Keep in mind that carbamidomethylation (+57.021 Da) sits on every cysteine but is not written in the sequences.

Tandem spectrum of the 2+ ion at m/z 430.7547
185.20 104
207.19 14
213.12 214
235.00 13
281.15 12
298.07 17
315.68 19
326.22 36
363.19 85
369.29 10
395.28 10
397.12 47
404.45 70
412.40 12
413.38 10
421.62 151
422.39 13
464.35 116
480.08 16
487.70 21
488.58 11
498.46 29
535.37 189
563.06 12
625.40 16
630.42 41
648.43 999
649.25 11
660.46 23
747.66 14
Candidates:
1. IVLATGMR (0.99)
Modifications: none; Formula: C37H69N11O10S; Calculated mass: 859.4950 Da; Mass error: -0.1 ppm; Bond coverage: 4 of 7; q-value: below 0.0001; Precursor neutral mass: 859.495 Da
Fragment matches: {"y_6": 648.43, "b_2": 213.12, "y_5": 535.37, "precursor-H2O++": 421.62, "y_4": 464.35, "a_2": 185.20, "y_3": 363.19, "b_4": 397.12, "y_6-H2O": 630.42, "b_3": 326.22, "b_5": 498.46, "y_6 isotope": 649.25}

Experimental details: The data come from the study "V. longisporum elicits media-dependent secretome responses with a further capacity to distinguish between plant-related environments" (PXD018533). The material is from Verticillium longisporum. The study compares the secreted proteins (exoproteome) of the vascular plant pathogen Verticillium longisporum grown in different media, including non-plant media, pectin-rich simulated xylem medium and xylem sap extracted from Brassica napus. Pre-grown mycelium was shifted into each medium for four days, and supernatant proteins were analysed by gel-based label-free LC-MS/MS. Conditions of this sample: strain: Vl43; material: culture supernatant (exoproteome); medium: simulated xylem medium; time: 4 days in test medium after 4 days pre-culture. The proteins had been digested by trypsin. Fragmentation: CID; instrument: LTQ Orbitrap Velos. Fragment tolerance: 0.5 m/z.